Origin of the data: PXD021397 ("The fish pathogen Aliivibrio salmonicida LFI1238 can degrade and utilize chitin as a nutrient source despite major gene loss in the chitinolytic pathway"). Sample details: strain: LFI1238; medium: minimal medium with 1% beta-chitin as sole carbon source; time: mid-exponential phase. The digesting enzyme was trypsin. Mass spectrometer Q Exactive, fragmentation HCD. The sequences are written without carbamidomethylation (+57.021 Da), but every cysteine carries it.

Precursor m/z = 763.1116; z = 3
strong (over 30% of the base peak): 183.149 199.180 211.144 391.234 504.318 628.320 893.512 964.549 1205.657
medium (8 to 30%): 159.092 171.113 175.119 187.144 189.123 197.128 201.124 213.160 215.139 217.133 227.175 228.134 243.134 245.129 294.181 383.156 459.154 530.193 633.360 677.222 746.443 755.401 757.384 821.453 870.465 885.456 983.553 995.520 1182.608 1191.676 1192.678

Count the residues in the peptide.
Number of residues: 21.

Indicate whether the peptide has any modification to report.
No, none to report.

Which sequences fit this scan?
NNKELASILLGGLAFIELPFK (prob. 90%)

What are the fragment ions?
y2 +FK = 294.181; y3 +P = 391.234; y4 +L = 504.318; y5 +E = 633.360; y6 +I = 746.443; y7 +F = 893.512; y8 +A = 964.549; y11 +GGL = 1191.676; b7 = 757.384; b8 +I = 870.465; b9 +L = 983.553; b12-H2O = 1192.678; internal LGG = 228.134

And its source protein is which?
Arginine deiminase (arcA, B6EMS7), residues 111 to 131.

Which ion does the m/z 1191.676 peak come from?
The ion at m/z 1191.676 is y11, corresponding to the last 11 residues (GGLAFIELPFK), charge 1+.